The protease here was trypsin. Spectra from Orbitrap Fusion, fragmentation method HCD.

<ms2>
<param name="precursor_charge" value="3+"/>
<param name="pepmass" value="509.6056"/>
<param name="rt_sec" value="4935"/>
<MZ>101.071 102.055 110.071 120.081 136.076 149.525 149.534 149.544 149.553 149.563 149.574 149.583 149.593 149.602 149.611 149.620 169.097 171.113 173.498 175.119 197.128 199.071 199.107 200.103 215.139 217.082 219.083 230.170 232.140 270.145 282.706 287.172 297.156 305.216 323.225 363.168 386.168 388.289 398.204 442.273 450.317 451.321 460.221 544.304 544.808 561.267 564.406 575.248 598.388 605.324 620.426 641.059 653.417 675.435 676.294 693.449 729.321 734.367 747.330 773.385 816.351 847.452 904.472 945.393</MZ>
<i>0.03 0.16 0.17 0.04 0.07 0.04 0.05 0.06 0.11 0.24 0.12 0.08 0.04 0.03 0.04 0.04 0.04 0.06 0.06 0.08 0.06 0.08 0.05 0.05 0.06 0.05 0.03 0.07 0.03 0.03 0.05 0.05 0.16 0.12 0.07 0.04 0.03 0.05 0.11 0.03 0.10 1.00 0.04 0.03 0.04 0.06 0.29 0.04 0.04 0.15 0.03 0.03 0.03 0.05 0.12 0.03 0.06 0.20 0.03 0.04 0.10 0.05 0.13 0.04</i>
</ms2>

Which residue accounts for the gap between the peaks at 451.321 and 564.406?
The gap amounts to 113.085; the matching residue is leucine or isoleucine (L/I) at residue mass 113.084.

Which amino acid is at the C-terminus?
Lysine, written K.

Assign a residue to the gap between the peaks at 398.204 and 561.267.
Between the peaks lies a gap of 163.063, matching tyrosine (Y), for which the residue mass is 163.063.

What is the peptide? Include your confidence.
TPAQYDASELK[TMTpro]
Assignment confidence: 0.99

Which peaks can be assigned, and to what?
- 451.321: y1
- 564.406: y2
- 282.706: y2^2+
- 693.449: y3
- 199.107: b2
- 270.145: b3
- 398.204: b4
- 561.267: b5
- 676.294: b6
- 747.330: b7
- 675.435: y3-H2O
- 729.321: b7-H2O
- 816.351: b8-H2O
- 945.393: b9-H2O
- 171.113: a2
- 297.156: int PAQ
- 363.168: int AQY
- 460.221: int PAQY
- 575.248: int PAQYD
- 101.071: immonium Q
- 102.055: immonium E
- 136.076: immonium Y
- 305.216: cleaved tag

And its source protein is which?
Annexin A2 (Anxa2, P07356), residues 105 to 115.

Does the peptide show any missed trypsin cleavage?
No, none.

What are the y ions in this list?
y1, y2 and y3.

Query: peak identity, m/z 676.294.
m/z 676.294, ion b6, the first 6 residues (TPAQYD), charge 1+.